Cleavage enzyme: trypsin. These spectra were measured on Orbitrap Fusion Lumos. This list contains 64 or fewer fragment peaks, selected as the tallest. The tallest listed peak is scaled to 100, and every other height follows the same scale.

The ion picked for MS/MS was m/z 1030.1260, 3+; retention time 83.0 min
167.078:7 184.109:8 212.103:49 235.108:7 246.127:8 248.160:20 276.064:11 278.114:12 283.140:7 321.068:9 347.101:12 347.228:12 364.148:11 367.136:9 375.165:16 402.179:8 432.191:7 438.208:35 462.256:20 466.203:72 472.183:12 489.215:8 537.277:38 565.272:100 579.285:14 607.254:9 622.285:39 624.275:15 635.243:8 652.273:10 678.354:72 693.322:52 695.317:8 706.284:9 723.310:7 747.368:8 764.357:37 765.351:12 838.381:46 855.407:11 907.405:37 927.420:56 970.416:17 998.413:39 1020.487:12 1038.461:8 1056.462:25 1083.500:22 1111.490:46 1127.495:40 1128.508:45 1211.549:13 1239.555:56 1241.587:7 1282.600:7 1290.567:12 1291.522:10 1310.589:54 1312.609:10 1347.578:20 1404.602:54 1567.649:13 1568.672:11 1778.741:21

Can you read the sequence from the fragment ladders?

Neutral mass 3087.356 Da (precursor m/z 1030.1260, 3+).

The y series goes from the C-terminus, and its starting value is water plus a proton (19.018):
y2 248.160: +229.142 = a gap that may be K + T (this step gives no order)
y3 347.228: +99.068 = V
y4 462.256: +115.028 = D
y5 622.285: +160.029 = C(+57.02)
y6 693.322: +71.037 = A
y7 764.357: +71.035 = A
y8 927.420: +163.063 = Y
y9 1056.462: +129.042 = E
y10 1127.495: +71.033 = A
y11 1290.567: +163.072 = Y
y12 1347.578: +57.011 = G
y13 1404.602: +57.024 = G
y14 1567.649: +163.047 = Y
y16 1778.741: +211.092 = a gap that may be N + P (this step gives no order)
Subtract the last y ion from the whole peptide (MH+): 1309.62 = an unread stretch

b fragments, read from the N-terminus, starting with one proton (1.007):
b? 466.203: +465.196 = an unread stretch
b? 565.272: +99.069 = V
b? 678.354: +113.082 = L/I
b? 838.381: +160.027 = C(+57.02)
b? 998.413: +160.032 = C(+57.02)
b? 1111.490: +113.077 = L/I
b? 1239.555: +128.065 = Q
b? 1310.589: +71.034 = A

Combined: (465.196 Da)VLC(+57.02)C(+57.02)LQA(211.092 Da)YGGYAEYAAC(+57.02)DV(229.142 Da). These steps give only the mass of each gap. Leu and Ile weigh the same, so both are written L.

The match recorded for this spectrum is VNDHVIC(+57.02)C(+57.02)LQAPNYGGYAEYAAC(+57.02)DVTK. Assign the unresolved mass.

465.196 Da is VNDH, whose residues add up to 465.197.
211.092 Da is PN, whose residues add up to 211.096.
229.142 Da is TK, whose residues add up to 229.143.
The peptide's calculated mass is 3087.352 Da.

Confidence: very strong
Fragment matches: b5+ = 565.272; b6+ = 678.354; b4+ = 466.203; b10+ = 1239.555; y8+ = 927.420; b11+ = 1310.589; y13+ = 1404.602; y6+ = 693.322; int PN = 212.103; b7+ = 838.381; b9+ = 1111.490; y10+ M+1 = 1128.508; y10+ = 1127.495; b8+ = 998.413; y5+ = 622.285; a5+ = 537.277; y7+ = 764.357; a4+ = 438.208; y9+ = 1056.462; a9+ = 1083.500; y16+ = 1778.741; y4+ = 462.256; y12+ = 1347.578; y2+ = 248.160; a8+ = 970.416; int PNY = 375.165; y14+ = 1567.649; int NY = 278.114; y3+ = 347.228; int AC(+57.02)D = 347.101; y11+ = 1290.567; int C(+57.02)D = 276.064; int YAE = 364.148; int PNYGGY = 652.273; int C(+57.02)C(+57.02) = 321.068; int NDH = 367.136; int C(+57.02)LQ = 402.179; b12-H2O++ = 695.317; int PN-CO = 184.109; y9-H2O+ = 1038.461; b5++ = 283.140; int YA = 235.108; a11+ = 1282.600